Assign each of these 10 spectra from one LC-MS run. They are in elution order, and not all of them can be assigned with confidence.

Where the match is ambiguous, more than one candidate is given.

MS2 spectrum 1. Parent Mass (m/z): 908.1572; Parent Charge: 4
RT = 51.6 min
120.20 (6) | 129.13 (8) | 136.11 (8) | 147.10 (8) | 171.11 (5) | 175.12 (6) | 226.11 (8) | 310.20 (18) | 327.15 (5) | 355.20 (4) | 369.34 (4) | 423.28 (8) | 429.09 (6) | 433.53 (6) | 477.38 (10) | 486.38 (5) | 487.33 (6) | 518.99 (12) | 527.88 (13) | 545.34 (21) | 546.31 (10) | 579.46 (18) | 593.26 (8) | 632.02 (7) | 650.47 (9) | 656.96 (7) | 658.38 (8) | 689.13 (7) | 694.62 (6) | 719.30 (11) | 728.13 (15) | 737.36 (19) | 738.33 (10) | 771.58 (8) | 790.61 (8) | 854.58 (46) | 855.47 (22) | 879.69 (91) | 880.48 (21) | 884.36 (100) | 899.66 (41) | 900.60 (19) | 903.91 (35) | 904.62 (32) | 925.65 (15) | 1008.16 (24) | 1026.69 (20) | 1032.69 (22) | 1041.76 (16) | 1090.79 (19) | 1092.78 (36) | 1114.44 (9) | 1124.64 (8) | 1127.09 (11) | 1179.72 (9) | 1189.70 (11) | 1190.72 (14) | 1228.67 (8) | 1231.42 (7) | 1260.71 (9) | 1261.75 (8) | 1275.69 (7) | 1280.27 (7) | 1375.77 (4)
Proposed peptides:
1) RDSAYGSFSTCSSTPDHTLPKADASS[Phospho]TENILYK, 0.30
2) RDSAYGSFSTCSSTPDHTLPKADAS[Phospho]STENILYK, 0.25
3) RDSAYGSFSTCSSTPDHT[Phospho]LPKADASSTENILYK, 0.10
These differ only in where the modification sits.
Ion assignments, taking the likeliest candidate:
y24-98(3+) 854.58
p-18(4+) 903.91
y19(2+) 1090.79
b7 737.36
y2 310.20
y19-98(2+) or y18(2+) 1041.76
y9-98(2+) 518.99
b7-18 719.30
b7 iso1 738.33
y5 650.47
imm. Y 136.11
b5 593.26
y3 423.28
y1 147.10
y17(3+) 656.96
b12(2+) 632.02
imm. F 120.20
b9(2+) 486.38
b26(2+) 1375.77
b7(2+) 369.34

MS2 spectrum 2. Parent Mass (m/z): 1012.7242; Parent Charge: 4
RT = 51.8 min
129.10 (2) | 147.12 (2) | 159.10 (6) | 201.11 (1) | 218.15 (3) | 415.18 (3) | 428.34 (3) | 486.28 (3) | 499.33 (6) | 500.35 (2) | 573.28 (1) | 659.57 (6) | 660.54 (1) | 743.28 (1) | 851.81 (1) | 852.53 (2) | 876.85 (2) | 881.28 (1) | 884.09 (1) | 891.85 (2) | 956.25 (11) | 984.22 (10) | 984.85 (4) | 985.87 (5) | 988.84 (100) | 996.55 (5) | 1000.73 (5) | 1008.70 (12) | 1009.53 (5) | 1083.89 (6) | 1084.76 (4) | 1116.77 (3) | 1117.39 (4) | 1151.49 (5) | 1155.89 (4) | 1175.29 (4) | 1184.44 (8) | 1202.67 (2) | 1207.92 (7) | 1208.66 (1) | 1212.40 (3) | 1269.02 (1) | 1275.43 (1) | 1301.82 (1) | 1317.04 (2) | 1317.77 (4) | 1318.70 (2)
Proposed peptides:
1) DLWASKSDNEETLGRPAQPPNAGES[Phospho]PHSPGVEDAPIAK, 0.40
2) DLWASKSDNEETLGRPAQPPNAGESPHS[Phospho]PGVEDAPIAK, 0.20
3) DLWASKS[Phospho]DNEETLGRPAQPPNAGESPHSPGVEDAPIAK, 0.15
4) DLWASKSDNEET[Phospho]LGRPAQPPNAGESPHSPGVEDAPIAK, 0.05
These differ only in where the modification sits.
Taxon: Mus musculus
Ion assignments, taking the likeliest candidate:
y13(2+) 659.57
y5 499.33
imm. W 159.10
y10 996.55
y13 1317.77
b3 415.18
y2 218.15
y4 428.34
b4 486.28
y5 iso1 500.35
y1 147.12
y13 iso1 1318.70
b5 573.28

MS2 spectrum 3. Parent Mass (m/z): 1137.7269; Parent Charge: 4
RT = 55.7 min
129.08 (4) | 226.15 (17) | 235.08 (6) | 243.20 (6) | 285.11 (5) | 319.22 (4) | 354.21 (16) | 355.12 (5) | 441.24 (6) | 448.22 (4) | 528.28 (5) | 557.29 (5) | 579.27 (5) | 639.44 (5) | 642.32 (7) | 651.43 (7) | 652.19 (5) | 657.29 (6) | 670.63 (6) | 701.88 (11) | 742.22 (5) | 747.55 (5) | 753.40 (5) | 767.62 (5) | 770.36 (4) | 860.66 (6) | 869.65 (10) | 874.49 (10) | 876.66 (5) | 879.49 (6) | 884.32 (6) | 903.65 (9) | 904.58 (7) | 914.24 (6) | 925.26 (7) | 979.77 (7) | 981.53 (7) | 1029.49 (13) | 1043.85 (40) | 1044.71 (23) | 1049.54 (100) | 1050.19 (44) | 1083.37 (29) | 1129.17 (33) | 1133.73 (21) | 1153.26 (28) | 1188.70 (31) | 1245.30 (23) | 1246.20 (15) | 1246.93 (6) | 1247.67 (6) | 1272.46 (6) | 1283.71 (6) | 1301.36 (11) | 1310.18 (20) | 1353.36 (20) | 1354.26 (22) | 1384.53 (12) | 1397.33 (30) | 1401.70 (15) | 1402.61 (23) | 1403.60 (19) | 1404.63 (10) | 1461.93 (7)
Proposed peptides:
1) SM[Oxidation]ANEANHEETATPQQSSELASMEMN[Deamidated]ESSRWTEEEMETAK, 0.45
2) SM[Oxidation]ANEANHEETATPQQSSELASMEMNESSRWTEEEMETAK with an M+1 precursor, 0.25
A deamidated peptide is hard to tell from a heavier isotope of the unmodified one.
Ion assignments, taking the likeliest candidate:
y27(3+) 1049.54
y9-17 1050.19
b10 1129.17
y20(2+) 1188.70
y24(2+) 1397.33
y28(3+) 1083.37
y19(2+) 1153.26
y21(2+) 1245.30
b13 1402.61
y22(2+) 1310.18
y23(2+) 1353.36
b13 iso1 1403.60
b13-18 1384.53
b13(2+) 701.88
b12 1301.36
b12(2+) 651.43
y16(2+) 979.77
y15(2+) 914.24
b2 235.08
y5 579.27
y4 448.22
y1-18 129.08
y3 319.22

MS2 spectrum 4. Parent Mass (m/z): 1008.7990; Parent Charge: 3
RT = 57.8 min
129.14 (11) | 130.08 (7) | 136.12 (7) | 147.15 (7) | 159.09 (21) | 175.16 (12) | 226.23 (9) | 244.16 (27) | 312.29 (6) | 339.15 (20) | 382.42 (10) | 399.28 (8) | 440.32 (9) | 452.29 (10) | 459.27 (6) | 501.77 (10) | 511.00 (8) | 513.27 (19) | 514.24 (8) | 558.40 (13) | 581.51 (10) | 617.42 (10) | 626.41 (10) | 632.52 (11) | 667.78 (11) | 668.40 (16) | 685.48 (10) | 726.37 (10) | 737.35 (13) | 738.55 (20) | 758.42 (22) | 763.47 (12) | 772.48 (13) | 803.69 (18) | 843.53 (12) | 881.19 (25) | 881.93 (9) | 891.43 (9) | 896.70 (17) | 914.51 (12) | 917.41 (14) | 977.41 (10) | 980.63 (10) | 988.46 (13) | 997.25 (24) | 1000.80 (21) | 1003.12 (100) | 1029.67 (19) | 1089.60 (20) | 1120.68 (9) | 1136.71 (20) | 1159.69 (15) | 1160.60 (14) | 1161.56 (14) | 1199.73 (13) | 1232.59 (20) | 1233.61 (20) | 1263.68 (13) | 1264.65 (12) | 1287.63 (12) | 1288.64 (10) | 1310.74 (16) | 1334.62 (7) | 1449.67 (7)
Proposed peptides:
1) QQREEMDLMAWGVDAGSVEQHINSHR with an M+1 precursor, 0.90
PTMs: none | Intensity explained: 33% | Bond coverage: 15 of 25 | Taxon: Mus musculus
Ion assignments:
b15(2+) 881.19
imm. W 159.09
b12(2+) 738.55
b10 1232.59
y4 513.27
y15(2+) 803.69
y16(2+) 896.70
b7 917.41
b21(2+) 1199.73
y11 1263.68
y11 iso1 1264.65
y1 175.16
y6 763.47
y11(2+) 632.52
y5 626.41
b9(2+) 581.51
y6(2+) 382.42
y7 891.43
y4 iso1 514.24
y3 399.28
y13 1449.67
y12 1334.62
y2 312.29
b7(2+) 459.27

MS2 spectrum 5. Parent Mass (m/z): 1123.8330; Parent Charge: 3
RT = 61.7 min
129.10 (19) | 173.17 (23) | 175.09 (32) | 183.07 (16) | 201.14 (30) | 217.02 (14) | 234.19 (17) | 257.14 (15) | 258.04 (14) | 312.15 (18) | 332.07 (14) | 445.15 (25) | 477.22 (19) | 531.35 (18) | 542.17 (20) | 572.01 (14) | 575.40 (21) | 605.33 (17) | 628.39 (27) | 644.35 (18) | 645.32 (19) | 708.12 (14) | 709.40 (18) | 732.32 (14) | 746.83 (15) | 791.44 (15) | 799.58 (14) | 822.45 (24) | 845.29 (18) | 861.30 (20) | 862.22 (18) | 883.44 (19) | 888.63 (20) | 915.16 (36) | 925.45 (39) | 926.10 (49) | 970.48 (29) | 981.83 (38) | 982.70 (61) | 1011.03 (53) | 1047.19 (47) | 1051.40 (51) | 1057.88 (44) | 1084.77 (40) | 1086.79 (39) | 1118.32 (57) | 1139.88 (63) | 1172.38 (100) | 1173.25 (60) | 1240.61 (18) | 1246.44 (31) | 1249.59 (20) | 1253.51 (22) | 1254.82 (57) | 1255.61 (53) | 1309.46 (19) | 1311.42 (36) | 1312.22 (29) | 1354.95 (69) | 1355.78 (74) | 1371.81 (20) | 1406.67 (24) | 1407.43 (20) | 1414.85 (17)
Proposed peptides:
1) LSEN[Deamidated]NCSLDDWEIGAGHLSSSAFNSEKNESK, 0.85
2) LSENN[Deamidated]CSLDDWEIGAGHLSSSAFNSEKNESK, 0.10
These differ only in where the modification sits.
PTMs: deamidation on N4 | Precursor mass error: +1.0 ppm | Intensity explained: 34% | Bond coverage: 14 of 30 | Taxon: Mus musculus
Ion assignments, taking the likeliest candidate:
y25(2+) 1354.95
y21(2+) 1139.88
y23(2+) 1254.82
y18(2+) 925.45
y19(2+) 981.83
y24(2+) 1311.42
b2 201.14
b4 445.15
a2 173.17
y16(2+) 861.30
b5-17 or y9(2+) 542.17
b6-17 645.32
y4 477.22
y12-18 or b25-18(2+) 1309.46
y1-18 129.10
b8-17 845.29
y11 1240.61
b6-18 644.35
b3-18 312.15
y13 1414.85
y5 605.33
y2 234.19
b2-18 183.07
y13(2+) 708.12
b7-17 732.32

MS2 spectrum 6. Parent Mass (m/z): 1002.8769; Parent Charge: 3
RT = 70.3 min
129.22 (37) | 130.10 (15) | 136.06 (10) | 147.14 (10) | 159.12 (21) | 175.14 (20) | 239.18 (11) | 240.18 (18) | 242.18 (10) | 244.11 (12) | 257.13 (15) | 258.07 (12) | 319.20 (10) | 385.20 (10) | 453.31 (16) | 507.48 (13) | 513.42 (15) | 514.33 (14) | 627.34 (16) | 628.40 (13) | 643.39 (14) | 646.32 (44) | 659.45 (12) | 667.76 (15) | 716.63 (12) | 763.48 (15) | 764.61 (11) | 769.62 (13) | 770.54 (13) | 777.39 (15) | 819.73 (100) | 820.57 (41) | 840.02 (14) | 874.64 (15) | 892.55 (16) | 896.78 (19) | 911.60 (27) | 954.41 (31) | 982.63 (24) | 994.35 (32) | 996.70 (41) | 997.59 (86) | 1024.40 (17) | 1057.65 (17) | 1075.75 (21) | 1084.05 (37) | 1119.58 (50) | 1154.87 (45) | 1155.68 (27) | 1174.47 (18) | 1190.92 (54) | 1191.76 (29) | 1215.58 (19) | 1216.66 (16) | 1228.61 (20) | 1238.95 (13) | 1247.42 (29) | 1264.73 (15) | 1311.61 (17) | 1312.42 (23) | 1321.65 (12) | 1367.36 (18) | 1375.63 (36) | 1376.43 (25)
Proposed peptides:
1) KQQELAAAALYQQLQHQHFLQLVGSR with an M+1 precursor, 0.25
2) KQQELAAAALYQQLQ[Deamidated]HQHFLQLVGSR, 0.25
3) KQQELAAAALYQQ[Deamidated]LQHQHFLQLVGSR, 0.20
4) KQQELAAAALYQ[Deamidated]QLQHQHFLQLVGSR, 0.20
A deamidated peptide is hard to tell from a heavier isotope of the unmodified one.
Taxon: Mus musculus
Ion assignments, taking the likeliest candidate:
y19(2+) 1119.58
y20(2+) 1154.87
p-18(3+) 996.70
b2(2+) 129.22
y18(2+) 1084.05
y24(2+) 1375.63
b16(2+) or b9 911.60
y16-18(2+) 982.63
y1 175.14
b23(3+) 896.78
b20(2+) 1174.47
b2-17 240.18
b10 1024.40
y23(2+) 1311.61
b5 627.34
b2 257.13
y23(3+) 874.64
b7 769.62
y11 1321.65
y2-18 244.11
y6 659.45
b2-18 239.18
y3 319.20
b3 385.20
imm. Y 136.06

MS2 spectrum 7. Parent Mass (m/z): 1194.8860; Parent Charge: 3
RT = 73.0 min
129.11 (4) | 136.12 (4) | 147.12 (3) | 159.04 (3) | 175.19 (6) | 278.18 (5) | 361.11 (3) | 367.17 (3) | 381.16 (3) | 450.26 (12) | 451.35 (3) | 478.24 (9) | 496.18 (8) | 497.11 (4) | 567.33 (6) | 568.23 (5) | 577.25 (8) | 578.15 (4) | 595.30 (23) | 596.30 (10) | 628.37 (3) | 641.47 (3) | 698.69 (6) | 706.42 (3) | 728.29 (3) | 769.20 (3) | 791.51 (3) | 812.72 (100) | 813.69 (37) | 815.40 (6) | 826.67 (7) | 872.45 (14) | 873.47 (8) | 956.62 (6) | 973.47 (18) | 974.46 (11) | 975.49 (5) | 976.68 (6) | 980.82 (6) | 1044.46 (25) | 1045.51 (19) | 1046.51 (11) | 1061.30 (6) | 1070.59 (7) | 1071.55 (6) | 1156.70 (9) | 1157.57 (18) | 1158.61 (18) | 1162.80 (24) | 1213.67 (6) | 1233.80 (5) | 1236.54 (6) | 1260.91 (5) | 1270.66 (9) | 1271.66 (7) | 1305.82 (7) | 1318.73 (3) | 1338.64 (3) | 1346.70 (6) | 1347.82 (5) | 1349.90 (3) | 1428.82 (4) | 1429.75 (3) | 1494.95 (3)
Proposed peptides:
1) EGGHDVPSNKDVTSLDWNSDGTLLATGSYDGFAR with an M+1 precursor, 0.40
2) EGGHDVPSN[Deamidated]KDVTSLDWNSDGTLLATGSYDGFAR, 0.30
3) EGGHDVPSNKDVTSLDWN[Deamidated]SDGTLLATGSYDGFAR, 0.15
Taxon: Mus musculus
Ion assignments, taking the likeliest candidate:
y10 1044.46
b6 595.30
y10 iso1 1045.51
y9 973.47
y11 1157.57
y8 872.45
y4 450.26
y9 iso1 974.46
b6 iso1 596.30
b22(2+) 1156.70
y12 1270.66
b5-18 or y9-18(2+) 478.24
y8 iso1 873.47
b6-18 577.25
b5 496.18
y12 iso1 1271.66
b26-18(2+) 1346.70
b18(2+) 976.68
y7 815.40
y1 175.19
y14 1428.82
b6-18 iso1 578.15
imm. Y 136.12
b5 iso1 497.11
b4 381.16
y6 728.29
y14 iso1 1429.75
y4 iso1 451.35

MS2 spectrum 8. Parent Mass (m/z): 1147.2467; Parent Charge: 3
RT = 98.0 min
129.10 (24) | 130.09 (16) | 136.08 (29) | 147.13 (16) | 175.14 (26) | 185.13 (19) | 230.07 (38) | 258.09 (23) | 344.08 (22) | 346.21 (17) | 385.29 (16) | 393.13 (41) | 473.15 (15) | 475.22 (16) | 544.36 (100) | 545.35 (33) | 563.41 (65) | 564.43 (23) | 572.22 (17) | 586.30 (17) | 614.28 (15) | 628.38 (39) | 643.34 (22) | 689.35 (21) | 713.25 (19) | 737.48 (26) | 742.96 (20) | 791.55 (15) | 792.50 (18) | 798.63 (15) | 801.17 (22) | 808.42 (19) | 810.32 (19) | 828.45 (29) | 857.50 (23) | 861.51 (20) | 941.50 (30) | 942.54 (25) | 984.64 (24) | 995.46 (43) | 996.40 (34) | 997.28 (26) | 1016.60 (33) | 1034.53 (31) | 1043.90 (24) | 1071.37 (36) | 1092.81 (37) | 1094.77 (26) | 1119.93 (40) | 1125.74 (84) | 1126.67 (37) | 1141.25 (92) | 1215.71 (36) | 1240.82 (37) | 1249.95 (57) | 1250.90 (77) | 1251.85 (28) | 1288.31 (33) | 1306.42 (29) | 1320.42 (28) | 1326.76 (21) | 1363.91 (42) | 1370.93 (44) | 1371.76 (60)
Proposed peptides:
1) IDDLEKNIADLMTQAGVEELDPENKIPTAQK with an M+1 precursor, 0.55
2) IDDLEKNIADLMTQ[Deamidated]AGVEELDPENKIPTAQK, 0.15
3) IDDLEKNIADLMTQAGVEELDPEN[Deamidated]KIPTAQK, 0.10
Ion assignments, taking the likeliest candidate:
y5 544.36
p-18(3+) 1141.25
y10 1125.74
y10(2+) 563.41
b12 1371.76
y23(2+) 1249.95
y10 iso1 1126.67
y11 or b11 1240.82
y29(3+) 1071.37
y5 iso1 545.35
y19(2+) 1034.53
b8 941.50
y24(2+) 1306.42
b7 828.45
b19(2+) 1043.90
y1-18 129.10
b14(2+) 801.17
b3 344.08
b5 586.30
y3 346.21
y1 147.13

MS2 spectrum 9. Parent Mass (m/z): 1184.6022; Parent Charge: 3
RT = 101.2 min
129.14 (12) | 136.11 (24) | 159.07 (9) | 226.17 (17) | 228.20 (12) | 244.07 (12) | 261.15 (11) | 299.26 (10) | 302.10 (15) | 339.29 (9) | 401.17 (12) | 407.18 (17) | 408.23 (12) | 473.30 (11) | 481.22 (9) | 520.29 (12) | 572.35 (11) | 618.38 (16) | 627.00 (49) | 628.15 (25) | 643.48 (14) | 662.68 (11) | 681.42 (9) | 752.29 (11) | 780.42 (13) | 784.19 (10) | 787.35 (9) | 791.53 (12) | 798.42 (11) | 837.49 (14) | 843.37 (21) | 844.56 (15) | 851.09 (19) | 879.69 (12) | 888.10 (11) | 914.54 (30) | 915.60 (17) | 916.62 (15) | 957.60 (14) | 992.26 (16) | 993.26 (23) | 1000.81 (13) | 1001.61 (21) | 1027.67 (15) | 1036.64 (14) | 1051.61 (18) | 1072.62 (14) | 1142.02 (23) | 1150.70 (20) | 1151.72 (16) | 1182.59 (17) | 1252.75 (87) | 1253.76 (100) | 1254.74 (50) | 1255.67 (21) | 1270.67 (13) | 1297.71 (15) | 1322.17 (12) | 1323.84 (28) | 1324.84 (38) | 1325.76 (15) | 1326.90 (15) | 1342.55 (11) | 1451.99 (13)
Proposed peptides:
1) QDYIDYSDSGKNTLVTEAVQAPQLAAEAVNVIK with an M+1 precursor, 0.80
2) QDYIDYSDSGKN[Deamidated]TLVTEAVQAPQLAAEAVNVIK, 0.10
Taxon: Mus musculus
Ion assignments, taking the likeliest candidate:
b23-18(2+) 1253.76
y12 1252.75
y12(2+) 627.00
y26-18(2+) 1324.84
y9 914.54
y13 1323.84
imm. Y 136.11
y8 843.37
y9 iso1 915.60
b2-18 226.17
b3 407.18
y10 1027.67
y8 iso1 844.56
y6 643.48
b6-18 780.42
y14 1451.99
b2 244.07
b4 520.29
y1-18 129.14
b6 798.42
y5 572.35
y4 473.30

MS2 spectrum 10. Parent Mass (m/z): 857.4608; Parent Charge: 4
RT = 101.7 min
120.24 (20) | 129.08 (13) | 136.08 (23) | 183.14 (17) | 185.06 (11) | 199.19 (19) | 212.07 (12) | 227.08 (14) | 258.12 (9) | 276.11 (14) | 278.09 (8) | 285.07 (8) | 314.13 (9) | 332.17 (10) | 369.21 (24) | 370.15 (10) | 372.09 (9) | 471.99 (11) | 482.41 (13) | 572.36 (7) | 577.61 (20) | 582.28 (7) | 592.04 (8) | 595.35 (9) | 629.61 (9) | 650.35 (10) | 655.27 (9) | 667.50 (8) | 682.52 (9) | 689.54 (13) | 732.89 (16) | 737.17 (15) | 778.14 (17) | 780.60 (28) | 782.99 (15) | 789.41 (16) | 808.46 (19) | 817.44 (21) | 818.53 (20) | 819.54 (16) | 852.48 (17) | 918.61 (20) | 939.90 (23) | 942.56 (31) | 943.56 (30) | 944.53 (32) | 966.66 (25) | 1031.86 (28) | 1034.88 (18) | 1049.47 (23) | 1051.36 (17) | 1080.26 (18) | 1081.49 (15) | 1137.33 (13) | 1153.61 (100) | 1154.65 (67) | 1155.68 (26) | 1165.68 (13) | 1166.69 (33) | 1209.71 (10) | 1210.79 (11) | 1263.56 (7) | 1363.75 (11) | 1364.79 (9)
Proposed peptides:
1) LLEGEETRFSTGGLSISGLNPLPNPSYLLPPR with an M+2 precursor, 0.90
PTMs: none | Intensity explained: 45% | Bond coverage: 12 of 31 | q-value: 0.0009 | Taxon: Mus musculus
Ion assignments:
y10 1153.61
y10 iso1 1154.65
y23-18(2+) 1166.69
y8 942.56
b20(2+) 1031.86
y3 369.21
imm. Y 136.08
imm. F 120.24
a2 199.19
b21(2+) 1080.26
p-18(4+) 852.48
b15(2+) 789.41
b2 227.08
b13(2+) 689.54
y4 482.41
y12 1363.75
y8(2+) 471.99
y3(2+) 185.06
y5 595.35
y12 iso1 1364.79
y12(2+) 682.52
b11 1263.56
b10(2+) 582.28

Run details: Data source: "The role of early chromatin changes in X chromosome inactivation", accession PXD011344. Organism(s): Mus musculus. Sample conditions: strain: TX1072 female embryonic stem cell line or derived clone; material: embryonic stem cell nuclear extract; extract: anti-FLAG immunoprecipitation, on-bead digest. Proteolysis was carried out with trypsin. Data were collected with HCD fragmentation on Orbitrap Fusion. Fragments were measured at unit resolution, so match them within 0.5 m/z.